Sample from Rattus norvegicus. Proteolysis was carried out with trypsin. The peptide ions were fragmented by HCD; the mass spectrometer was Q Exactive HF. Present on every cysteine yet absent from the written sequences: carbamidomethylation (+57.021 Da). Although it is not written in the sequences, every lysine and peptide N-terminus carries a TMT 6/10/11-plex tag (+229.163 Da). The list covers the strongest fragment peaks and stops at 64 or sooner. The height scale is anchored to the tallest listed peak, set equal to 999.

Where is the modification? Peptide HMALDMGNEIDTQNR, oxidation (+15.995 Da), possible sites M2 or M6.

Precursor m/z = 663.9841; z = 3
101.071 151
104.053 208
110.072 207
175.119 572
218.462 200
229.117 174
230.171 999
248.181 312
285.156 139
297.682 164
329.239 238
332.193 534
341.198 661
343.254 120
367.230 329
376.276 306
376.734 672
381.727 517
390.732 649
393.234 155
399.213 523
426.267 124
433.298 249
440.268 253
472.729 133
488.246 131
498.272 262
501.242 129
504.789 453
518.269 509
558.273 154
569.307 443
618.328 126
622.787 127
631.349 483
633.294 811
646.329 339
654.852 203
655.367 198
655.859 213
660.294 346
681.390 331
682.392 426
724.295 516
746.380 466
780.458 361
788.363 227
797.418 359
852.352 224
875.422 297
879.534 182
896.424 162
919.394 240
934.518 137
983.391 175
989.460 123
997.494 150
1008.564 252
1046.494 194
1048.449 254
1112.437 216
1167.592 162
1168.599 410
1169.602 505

Modification at M6 explains b5++ at 399.213, b3 at 569.307 and b4 at 682.392; modification at M2 does not. The modification sits at M6, so the peptide is HMALDM[Oxidation]GNEIDTQNR.

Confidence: 99%
Explained peaks: 230.171 = intact tag, 633.294 = y5, 175.119 = y1, 399.213 = b5++, 518.269 = y4, 746.380 = y6, 569.307 = b3, 682.392 = b4, 797.418 = b5, 367.230 = b1, 875.422 = y7, 498.272 = b2, 104.053 = M immonium, 110.072 = H immonium, 1046.494 = y9, 101.071 = Q immonium, 285.156 = b3++, 472.729 = b6++, 501.242 = b7++, 622.787 = b9++, 989.460 = y8